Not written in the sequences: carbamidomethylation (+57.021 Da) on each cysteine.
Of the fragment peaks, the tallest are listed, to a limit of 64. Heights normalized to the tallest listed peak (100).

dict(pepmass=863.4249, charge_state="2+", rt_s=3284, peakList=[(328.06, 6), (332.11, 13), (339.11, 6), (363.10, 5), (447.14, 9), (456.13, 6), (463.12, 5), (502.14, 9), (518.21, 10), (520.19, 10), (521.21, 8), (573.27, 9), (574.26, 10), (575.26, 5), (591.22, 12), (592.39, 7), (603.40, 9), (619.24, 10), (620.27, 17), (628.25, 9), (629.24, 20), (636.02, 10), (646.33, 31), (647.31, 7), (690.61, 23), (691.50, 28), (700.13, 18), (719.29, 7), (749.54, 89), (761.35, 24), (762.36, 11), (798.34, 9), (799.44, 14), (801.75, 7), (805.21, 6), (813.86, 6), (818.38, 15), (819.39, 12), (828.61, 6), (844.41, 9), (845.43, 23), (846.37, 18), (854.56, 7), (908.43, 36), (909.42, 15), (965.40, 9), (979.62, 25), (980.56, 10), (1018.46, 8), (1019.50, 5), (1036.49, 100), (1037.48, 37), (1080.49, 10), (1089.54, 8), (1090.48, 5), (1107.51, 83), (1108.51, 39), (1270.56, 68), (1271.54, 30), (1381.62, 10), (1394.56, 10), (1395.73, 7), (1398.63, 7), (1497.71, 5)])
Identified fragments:
mz,ion
1036.49,y10
749.54,y14^2
1107.51,y11
1270.56,y12
1108.51,y11 iso1
1037.48,y10 iso1
908.43,y8
646.33,y6
1271.54,y12 iso1
761.35,y7
629.24,y6-NH3
700.13,y13^2
818.38,b8
909.42,y8 iso1
332.11,y3
591.22,a5
762.36,y7 iso1
1381.62,y13-NH3
619.24,b5
1080.49,b10
1394.56,b13
518.21,y5
636.02,y12^2
965.40,b9
628.25,y6-H2O
447.14,y4
1018.46,y10-H2O
1089.54,y11-H2O
854.56,precursor-H2O^2
647.31,y6 iso1
1398.63,y13
719.29,a7
1395.73,b13 iso1
813.86,y15^2
328.06,b3
456.13,b4
1497.71,y14
Peptide call: VEVQYAGAFDQADKGK
Confidence in the match: 99%
Precursor mass error: -1.0 ppm; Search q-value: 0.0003; Organism: Thermaerobacillus caldiproteolyticus; Observed mass: 1724.835 Da

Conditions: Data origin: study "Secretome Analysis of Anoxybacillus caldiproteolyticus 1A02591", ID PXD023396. Organism(s): Thermaerobacillus caldiproteolyticus. Digested with trypsin. Instrument = LTQ Orbitrap Elite; fragmentation = CID. Expect fragment mass errors of up to 0.5 m/z.